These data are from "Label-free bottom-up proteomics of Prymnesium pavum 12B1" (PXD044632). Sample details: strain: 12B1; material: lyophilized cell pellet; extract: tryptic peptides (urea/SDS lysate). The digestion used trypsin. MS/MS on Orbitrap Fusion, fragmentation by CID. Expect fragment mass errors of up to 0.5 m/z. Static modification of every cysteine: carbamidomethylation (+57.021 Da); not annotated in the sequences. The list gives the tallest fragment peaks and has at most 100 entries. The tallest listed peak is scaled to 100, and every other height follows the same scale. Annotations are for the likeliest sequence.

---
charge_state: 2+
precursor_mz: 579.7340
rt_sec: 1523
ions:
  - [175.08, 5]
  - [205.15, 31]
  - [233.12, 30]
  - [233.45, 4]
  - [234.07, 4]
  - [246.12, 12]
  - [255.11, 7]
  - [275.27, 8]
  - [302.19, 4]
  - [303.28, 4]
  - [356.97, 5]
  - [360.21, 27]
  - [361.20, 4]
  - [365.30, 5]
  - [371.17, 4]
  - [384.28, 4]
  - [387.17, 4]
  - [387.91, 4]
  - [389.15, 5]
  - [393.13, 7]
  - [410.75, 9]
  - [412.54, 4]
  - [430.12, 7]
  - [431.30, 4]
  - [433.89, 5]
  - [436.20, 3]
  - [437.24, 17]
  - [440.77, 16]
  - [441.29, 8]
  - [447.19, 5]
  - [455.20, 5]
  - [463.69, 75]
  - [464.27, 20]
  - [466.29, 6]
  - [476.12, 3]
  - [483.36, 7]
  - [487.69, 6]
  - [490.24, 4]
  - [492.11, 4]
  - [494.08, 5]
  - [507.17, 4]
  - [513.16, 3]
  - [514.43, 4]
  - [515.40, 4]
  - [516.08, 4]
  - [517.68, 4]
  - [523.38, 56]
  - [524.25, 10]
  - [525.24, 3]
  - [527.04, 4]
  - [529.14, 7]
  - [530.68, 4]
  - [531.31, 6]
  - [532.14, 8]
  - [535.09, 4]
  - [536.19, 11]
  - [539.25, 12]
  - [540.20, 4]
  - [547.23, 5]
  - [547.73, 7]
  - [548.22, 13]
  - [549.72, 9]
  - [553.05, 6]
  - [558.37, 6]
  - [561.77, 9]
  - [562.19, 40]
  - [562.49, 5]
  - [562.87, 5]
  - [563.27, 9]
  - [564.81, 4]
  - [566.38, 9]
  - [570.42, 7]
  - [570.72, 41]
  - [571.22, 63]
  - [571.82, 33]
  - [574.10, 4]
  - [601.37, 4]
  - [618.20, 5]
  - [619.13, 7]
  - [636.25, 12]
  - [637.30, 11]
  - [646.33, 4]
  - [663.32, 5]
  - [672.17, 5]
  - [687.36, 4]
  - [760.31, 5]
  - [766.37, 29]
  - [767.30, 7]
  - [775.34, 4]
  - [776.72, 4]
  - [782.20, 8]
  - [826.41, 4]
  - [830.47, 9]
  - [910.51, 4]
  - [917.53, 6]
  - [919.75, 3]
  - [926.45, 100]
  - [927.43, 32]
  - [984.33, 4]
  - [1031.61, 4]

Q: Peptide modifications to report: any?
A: No, none.

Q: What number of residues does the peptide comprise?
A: 9 residues in total.

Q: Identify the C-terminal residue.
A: Arginine, R.

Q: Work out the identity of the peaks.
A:
ion	m/z
y_1 +R	175.08
y_2 +A	246.12
y_3 +N	360.21
y_4 +Y	523.38
y_6 +NE	766.37
y_7 +C	926.45
y_7^2	463.69
b_2 +TM	233.12
b_3 +C	393.13
b_4 +N	507.17
b_5 +E	636.25
b_8 +YNA	984.33
b_4-NH3	490.24
b_5-H2O	618.20
b_6-NH3	782.20
a_2	205.15
p-H2O^2	571.22
y_3 13C	361.20
y_4 13C	524.25
y_6 13C	767.30
y_7 13C	927.43

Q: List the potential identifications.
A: TMCNEYNAR
Estimated probability: 0.99
Competing matches: none close

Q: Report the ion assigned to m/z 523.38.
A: For m/z 523.38, the assignment is y_4: the last 4 residues (YNAR), charge 1+.